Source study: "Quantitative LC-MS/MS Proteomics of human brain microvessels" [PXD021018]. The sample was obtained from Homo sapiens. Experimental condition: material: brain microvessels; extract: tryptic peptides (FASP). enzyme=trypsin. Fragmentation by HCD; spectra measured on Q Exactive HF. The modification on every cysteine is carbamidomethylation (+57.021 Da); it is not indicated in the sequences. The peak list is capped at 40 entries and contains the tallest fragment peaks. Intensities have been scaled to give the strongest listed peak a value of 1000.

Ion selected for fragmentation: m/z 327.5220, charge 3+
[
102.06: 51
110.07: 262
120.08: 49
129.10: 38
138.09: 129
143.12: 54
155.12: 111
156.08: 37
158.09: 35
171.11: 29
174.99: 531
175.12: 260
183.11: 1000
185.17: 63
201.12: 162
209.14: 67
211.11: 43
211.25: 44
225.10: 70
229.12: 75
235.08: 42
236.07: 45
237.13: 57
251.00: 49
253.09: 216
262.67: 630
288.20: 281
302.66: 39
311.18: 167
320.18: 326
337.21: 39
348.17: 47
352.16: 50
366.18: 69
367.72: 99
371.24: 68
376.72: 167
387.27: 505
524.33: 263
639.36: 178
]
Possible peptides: {"EVLDHVLR": "high"}
Chemical formula: C43H73N13O13
Calculated monoisotopic mass: 979.5451 Da
Explained intensity: 63%
Bond coverage: 6 of 7
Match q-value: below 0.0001
Protein match: Cytoplasmic dynein 1 heavy chain 1 (DYNC1H1, Q14204)
Residues: 2914-2921
Species: Homo sapiens
Neutral mass: 979.544 Da
Specificity: one end was not made by the enzyme
Residues the ladder does not order: E1-V2
Labelled peaks: {"102.06": "a1", "110.07": "imm H", "158.09": "y1-NH3", "175.12": "y1", "201.12": "a2", "209.14": "int. HV-CO", "211.11": "b2-H2O", "225.10": "int. DH-CO", "229.12": "b2", "237.13": "int. HV", "253.09": "int. DH", "262.67": "y4^2", "288.20": "y2", "311.18": "y5-H2O^2", "320.18": "y5^2", "352.16": "int. DHV", "366.18": "int. LDH", "367.72": "y6-H2O^2", "376.72": "y6^2", "387.27": "y3", "524.33": "y4", "639.36": "y5"}